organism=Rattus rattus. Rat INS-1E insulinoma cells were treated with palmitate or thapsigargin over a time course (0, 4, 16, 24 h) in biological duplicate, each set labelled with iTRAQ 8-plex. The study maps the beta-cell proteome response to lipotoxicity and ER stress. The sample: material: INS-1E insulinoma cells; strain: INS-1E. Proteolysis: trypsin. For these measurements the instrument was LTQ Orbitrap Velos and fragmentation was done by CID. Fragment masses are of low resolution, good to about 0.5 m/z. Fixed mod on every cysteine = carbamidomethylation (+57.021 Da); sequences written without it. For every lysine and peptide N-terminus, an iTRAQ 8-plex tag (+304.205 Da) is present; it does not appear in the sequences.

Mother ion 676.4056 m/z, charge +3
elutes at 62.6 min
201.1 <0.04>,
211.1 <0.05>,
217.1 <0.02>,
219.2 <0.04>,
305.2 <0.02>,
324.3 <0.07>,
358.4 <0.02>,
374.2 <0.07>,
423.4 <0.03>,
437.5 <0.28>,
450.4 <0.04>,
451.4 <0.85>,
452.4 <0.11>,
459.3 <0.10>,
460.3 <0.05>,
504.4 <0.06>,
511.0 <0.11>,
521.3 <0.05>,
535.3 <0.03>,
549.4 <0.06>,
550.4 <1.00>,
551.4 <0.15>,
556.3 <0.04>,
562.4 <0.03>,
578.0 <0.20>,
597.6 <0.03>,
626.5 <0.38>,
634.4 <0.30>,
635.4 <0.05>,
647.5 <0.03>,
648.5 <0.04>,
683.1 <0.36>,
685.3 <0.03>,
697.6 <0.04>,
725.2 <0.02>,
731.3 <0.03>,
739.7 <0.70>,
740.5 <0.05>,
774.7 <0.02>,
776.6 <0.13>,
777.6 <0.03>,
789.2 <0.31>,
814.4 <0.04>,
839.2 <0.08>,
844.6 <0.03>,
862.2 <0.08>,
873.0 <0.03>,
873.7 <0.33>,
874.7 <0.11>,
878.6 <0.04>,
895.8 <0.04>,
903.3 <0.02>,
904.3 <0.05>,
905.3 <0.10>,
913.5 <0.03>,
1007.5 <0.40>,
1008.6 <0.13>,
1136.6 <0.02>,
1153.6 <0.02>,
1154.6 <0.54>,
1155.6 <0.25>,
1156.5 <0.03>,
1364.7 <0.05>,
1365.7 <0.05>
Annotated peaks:
- 451.4: y1 +K
- 550.4: y2 +V
- 776.6: y4 +LL
- 873.7: y5 +P
- 437.5: y5++
- 511.0: y6++ +F
- 697.6: y9++ +PFE
- 535.3: b2 +TE
- 634.4: b3 +V
- 878.6: b5 +PF
- 1007.5: b6 +E
- 504.4: b6++
- 1154.6: b7 +F
- 578.0: b7++
- 626.5: b8++ +P
- 1364.7: b9 +L
- 683.1: b9++
- 739.7: b10++ +L
- 789.2: b11++ +V
- 1136.6: b7-H2O
- 452.4: y1 13C
- 551.4: y2 13C
- 635.4: b3 13C
- 777.6: y4 13C
- 874.7: y5 13C
- 1008.6: b6 13C
- 1155.6: b7 13C
- 1365.7: b9 13C
Peptide matches:
1. TEVPFEFPLLVK [very high]
Mods: only the fixed ones | Chemical formula: C84[13C]14H155N19[15N]2O24 | Intensity explained: 82% | Bond coverage: 9 of 11 | Residues whose order the peaks leave open: T1-E2, P4-F5